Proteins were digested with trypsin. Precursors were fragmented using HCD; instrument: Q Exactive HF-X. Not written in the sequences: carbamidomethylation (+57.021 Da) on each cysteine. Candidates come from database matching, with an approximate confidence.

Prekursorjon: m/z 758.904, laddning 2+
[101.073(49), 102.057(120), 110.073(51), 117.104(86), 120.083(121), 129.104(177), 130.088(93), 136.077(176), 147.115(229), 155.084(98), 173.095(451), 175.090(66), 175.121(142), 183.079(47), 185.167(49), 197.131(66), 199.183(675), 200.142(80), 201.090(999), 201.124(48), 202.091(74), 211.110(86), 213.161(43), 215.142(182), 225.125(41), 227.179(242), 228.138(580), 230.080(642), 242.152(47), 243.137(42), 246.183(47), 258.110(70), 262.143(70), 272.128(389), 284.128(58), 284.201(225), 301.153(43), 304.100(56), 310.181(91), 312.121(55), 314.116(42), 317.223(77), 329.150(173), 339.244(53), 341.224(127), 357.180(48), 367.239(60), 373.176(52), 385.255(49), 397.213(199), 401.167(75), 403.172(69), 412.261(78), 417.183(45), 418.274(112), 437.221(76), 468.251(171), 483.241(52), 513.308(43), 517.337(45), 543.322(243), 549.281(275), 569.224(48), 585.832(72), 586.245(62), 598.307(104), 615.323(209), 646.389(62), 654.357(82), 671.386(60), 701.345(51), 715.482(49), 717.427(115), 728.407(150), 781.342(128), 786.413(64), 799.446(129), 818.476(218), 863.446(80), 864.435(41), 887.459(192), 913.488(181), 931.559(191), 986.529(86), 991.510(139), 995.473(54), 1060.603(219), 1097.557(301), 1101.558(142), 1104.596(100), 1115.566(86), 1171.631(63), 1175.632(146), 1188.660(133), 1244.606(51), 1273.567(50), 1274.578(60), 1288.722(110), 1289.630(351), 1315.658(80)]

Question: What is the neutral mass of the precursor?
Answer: The value is 1515.793 Da, the product of (m/z − 1.00728) and 2.

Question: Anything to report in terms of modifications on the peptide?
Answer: No modifications to list.

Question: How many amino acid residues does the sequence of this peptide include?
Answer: Number of residues: 14.

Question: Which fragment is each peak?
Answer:
m/z 147.115: y1 +K
m/z 246.183: y2 +V
m/z 317.223: y3 +A
m/z 418.274: y4 +T
m/z 517.337: y5 +V
m/z 646.389: y6 +E
m/z 717.427: y7 +A
m/z 818.476: y8 +T
m/z 931.559: y9 +L
m/z 1060.603: y10 +E
m/z 1188.660: y11 +Q
m/z 230.080: b2 +DN
m/z 329.150: b3 +V
m/z 586.245: b5 +QE
m/z 129.104: y1-H2O
m/z 130.088: y1-NH3
m/z 1171.631: y11-NH3
m/z 585.832: y11-H2O^2+
m/z 312.121: b3-NH3
m/z 569.224: b5-NH3
m/z 301.153: a3
m/z 101.073: immonium Q
m/z 102.057: immonium E

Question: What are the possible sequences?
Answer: DNVQELTAEVTAVK - probable, 90%
Likely interfering peptide: IIGMDVTDQPALDK, charge 2, m/z 758.40; its peaks: b2 227.179, y2 262.143, b3 284.201, y5 543.322, y6 671.386, y7 786.413, y8 887.459, y9 986.529, y10 1101.558, y12 1289.630